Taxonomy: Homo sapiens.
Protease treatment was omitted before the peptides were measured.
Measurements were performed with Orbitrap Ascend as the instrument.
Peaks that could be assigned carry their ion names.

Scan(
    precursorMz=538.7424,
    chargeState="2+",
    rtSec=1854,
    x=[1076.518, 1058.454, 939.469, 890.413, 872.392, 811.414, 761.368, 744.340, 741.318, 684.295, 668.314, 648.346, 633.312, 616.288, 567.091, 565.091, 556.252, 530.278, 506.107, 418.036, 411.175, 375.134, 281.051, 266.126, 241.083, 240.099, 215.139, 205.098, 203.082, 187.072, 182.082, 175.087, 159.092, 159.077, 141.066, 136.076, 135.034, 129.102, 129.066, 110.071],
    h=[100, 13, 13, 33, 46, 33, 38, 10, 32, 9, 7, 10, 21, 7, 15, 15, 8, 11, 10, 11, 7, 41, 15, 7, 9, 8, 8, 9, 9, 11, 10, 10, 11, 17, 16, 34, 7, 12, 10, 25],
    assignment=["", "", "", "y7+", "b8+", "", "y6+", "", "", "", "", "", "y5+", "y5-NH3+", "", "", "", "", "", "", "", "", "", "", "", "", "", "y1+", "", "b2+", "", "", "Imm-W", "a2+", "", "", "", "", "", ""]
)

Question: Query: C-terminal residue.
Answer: That is tryptophan (W).

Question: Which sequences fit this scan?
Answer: GEEQSRGQW [99%]

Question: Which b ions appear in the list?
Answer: b2 and b8.

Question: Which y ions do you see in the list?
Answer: y1, y5, y6 and y7.

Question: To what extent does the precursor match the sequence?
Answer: The error is +1.8 ppm relative to the theoretical m/z of 538.7414.